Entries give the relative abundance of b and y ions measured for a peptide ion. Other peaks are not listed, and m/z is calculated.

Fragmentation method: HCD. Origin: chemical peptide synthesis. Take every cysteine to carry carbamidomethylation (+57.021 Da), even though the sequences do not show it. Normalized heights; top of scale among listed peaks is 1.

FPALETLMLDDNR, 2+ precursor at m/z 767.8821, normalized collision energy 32
[175.1190] 0.110 "y1"
[245.1284] 0.670 "b2"
[289.1619] 0.920 "y2"
[316.1656] 0.710 "b3"
[382.1738] 0.010 "y6++"
[404.1888] 0.350 "y3"
[429.2496] 0.190 "b4"
[519.2158] 0.230 "y4"
[558.2922] 0.140 "b5"
[632.2998] 0.380 "y5"
[659.3399] 0.060 "b6"
[694.3480] 0.300 "y12++"
[763.3403] 0.770 "y6"
[772.4240] 0.040 "b7"
[876.4244] 0.510 "y7"
[903.4645] 0.020 "b8"
[977.4720] 0.980 "y8"
[1106.5146] 1.000 "y9"
[1219.5988] 0.640 "y10"
[1246.6024] 0.020 "b11"
[1290.6359] 0.750 "y11"
[1387.6886] 0.080 "y12"

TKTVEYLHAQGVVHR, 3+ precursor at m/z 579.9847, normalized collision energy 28
[175.1190] 0.120 "y1"
[230.1499] 0.340 "b2"
[312.1779] 0.020 "y2"
[331.1976] 0.070 "b3"
[383.7196] 0.020 "y7++"
[411.2463] 0.050 "y3"
[430.2660] 0.030 "b4"
[452.2490] 0.150 "y8++"
[486.7611] 0.040 "b8++"
[508.7910] 0.050 "y9++"
[510.3147] 0.020 "y4"
[522.2797] 0.030 "b9++"
[567.3362] 0.130 "y5"
[590.3227] 0.120 "y10++"
[654.8440] 0.190 "y11++"
[695.3947] 0.100 "y6"
[704.3782] 0.280 "y12++"
[754.9020] 1.000 "y13++"
[766.4318] 0.180 "y7"
[903.4908] 0.120 "y8"
[1016.5748] 0.030 "y9"
[1308.6808] 0.020 "y11"

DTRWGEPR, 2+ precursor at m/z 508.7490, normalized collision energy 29
[175.1190] 0.060 "y1"
[272.1717] 0.855 "y2"
[373.1830] 0.036 "b3"
[451.2356] 1.000 "y7++"
[458.2358] 0.036 "y4"
[616.2838] 0.024 "b5"
[644.3151] 0.084 "y5"
[745.3264] 0.530 "b6"

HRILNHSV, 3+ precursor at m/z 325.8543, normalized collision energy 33
[118.0863] 0.210 "y1"
[147.5873] 0.150 "b2++"
[204.1293] 0.040 "b3++"
[205.1183] 0.160 "y2"
[260.6714] 0.140 "b4++"
[294.1673] 0.310 "b2"
[317.6928] 0.420 "b5++"
[342.1772] 0.020 "y3"
[386.2223] 0.060 "b6++"
[407.2514] 0.110 "b3"
[429.7383] 0.040 "b7++"
[456.2201] 0.020 "y4"
[520.3354] 0.240 "b4"
[634.3784] 1.000 "b5"

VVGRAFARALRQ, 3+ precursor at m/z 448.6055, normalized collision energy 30
[147.0764] 0.421 "y1"
[199.1441] 0.474 "b2"
[322.2036] 0.053 "y5++"
[357.7221] 0.053 "y6++"
[412.2667] 0.053 "b4"
[416.2616] 0.158 "y3"
[429.2589] 1.000 "b8++"
[431.2563] 0.158 "y7++"
[464.7774] 0.105 "b9++"
[466.7749] 0.368 "y8++"
[487.2987] 0.526 "y4"
[521.3195] 0.211 "b10++"
[573.3362] 0.211 "y10++"
[599.3700] 0.211 "b11++"

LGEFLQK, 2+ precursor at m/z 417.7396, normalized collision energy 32
[147.1128] 0.120 "y1"
[171.1128] 0.240 "b2"
[275.1714] 0.280 "y2"
[300.1554] 0.070 "b3"
[388.2554] 0.210 "y3"
[447.2238] 0.180 "b4"
[535.3239] 0.270 "y4"
[664.3665] 0.160 "y5"
[721.3879] 1.000 "y6"